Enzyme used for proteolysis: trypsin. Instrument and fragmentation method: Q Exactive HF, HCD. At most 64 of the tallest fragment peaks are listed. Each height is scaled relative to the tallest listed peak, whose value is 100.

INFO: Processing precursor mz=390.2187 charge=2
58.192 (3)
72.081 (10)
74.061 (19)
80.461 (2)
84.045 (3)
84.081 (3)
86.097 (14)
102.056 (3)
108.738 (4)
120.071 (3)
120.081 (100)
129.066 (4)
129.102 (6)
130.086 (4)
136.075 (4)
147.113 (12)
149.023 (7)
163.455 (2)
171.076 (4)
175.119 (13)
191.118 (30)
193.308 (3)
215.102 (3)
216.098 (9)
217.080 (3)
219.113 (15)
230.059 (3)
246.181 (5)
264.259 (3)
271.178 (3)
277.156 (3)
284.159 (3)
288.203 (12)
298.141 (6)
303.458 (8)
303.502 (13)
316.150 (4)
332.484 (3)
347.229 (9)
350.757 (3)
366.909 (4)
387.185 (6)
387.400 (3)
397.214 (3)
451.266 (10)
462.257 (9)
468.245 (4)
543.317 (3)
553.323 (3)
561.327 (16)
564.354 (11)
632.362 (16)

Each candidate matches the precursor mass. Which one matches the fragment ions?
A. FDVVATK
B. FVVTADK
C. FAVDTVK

Answer: C

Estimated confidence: 0.99
Marked peaks:
imm V	72.081
imm T	74.061
imm K-NH3	84.081
imm F	120.081
y1-H2O	129.102
y1-NH3	130.086
y1	147.113
a2	191.118
int VD	215.102
int DT	217.080
b2	219.113
y2	246.181
int VDT-H2O	298.141
int VDT	316.150
y3	347.229
int AVDT	387.185
y4	462.257
y5-H2O	543.317
y5	561.327
y6	632.362